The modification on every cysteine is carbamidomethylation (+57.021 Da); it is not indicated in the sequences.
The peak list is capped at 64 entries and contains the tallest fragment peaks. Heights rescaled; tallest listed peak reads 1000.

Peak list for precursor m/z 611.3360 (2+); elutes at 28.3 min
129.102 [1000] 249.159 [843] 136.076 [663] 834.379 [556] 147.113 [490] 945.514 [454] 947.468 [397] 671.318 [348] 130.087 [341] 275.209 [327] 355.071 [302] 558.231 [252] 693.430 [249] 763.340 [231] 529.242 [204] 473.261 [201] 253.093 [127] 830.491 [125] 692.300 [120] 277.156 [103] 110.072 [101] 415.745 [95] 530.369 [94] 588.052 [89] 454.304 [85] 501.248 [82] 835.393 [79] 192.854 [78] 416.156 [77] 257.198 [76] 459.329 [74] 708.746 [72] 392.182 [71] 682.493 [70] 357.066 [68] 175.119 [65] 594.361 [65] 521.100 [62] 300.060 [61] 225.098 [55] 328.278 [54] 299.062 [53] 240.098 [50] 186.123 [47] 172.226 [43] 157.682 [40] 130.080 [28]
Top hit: YIDHYAAIKK - 99%
PTMs: none
Chemical formula: C58H88N14O15
Calculated monoisotopic mass: 1220.6554 Da
Source protein: F-box only protein 3 (FBXO3, Q9UK99)
Residues: 89-98
Organism: Homo sapiens
Fragment annotation: 110.072 imm(H), 129.102 y1-H2O, 130.087 y1-NH3, 136.076 imm(Y), 147.113 y1, 225.098 int(DH-CO), 249.159 a2, 253.093 int(DH), 257.198 y2-H2O, 275.209 y2, 277.156 b2, 392.182 b3, 415.745 y7++, 416.156 int(DHY), 459.329 y4, 473.261 y8++, 501.248 a4, 529.242 b4, 530.369 y5, 692.300 b5, 693.430 y6, 763.340 b6, 830.491 y7, 834.379 b7, 945.514 y8, 947.468 b8

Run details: Material from Homo sapiens was analysed. Protein cleavage by trypsin. Fragmentation was done with HCD.